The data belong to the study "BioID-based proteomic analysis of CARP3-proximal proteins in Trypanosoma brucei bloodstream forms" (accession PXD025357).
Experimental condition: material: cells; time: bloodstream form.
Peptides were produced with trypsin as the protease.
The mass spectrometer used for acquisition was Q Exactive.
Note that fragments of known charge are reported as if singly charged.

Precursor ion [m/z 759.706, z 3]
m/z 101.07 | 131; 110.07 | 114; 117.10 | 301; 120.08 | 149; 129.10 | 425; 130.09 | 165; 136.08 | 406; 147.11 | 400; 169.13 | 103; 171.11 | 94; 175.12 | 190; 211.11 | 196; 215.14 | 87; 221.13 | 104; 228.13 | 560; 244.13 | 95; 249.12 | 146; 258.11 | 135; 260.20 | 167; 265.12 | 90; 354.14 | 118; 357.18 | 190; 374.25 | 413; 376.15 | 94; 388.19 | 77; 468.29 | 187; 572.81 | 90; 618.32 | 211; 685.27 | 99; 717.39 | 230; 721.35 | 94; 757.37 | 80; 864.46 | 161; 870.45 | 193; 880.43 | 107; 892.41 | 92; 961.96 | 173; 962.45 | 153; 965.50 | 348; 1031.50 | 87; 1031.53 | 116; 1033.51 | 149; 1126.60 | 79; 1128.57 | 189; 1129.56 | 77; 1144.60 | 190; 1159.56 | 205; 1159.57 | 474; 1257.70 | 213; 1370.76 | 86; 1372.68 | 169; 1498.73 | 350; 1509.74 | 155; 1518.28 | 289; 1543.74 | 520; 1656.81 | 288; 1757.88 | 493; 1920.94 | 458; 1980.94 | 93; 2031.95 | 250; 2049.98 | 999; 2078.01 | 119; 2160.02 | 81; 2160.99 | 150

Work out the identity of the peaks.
[(147.11, "y1"), (374.25, "y3"), (618.32, "y5"), (717.39, "y6"), (864.46, "y7"), (965.50, "y8"), (1128.57, "y9"), (1543.74, "y13"), (1656.81, "y14"), (1757.88, "y15"), (1920.94, "y16"), (2049.98, "y17"), (228.13, "b2"), (357.18, "b3"), (129.10, "y1-18"), (130.09, "y1-17"), (2160.02, "y18-18"), (2160.99, "y18-17"), (211.11, "b2-17"), (171.11, "internal-LG"), (215.14, "internal-TL"), (221.13, "internal-TF-28"), (244.13, "internal-DK"), (249.12, "internal-TF"), (258.11, "internal-QE"), (265.12, "internal-YT"), (101.07, "imm(Q)"), (120.08, "imm(F)"), (136.08, "imm(Y)")]

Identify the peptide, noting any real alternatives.
VQEYTLGDDKYTFVEDARK - 0.99

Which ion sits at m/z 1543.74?
The signal at m/z 1543.74 is annotated y13: the last 13 residues (GDDKYTFVEDARK), charge 1+.

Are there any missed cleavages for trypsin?
Cleavage did not occur after K10 and R18; the total is 2.

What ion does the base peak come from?
m/z 2049.98 is assigned as y17, that is, the last 17 residues (EYTLGDDKYTFVEDARK), charge 1+.

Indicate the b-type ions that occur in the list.
b2 and b3.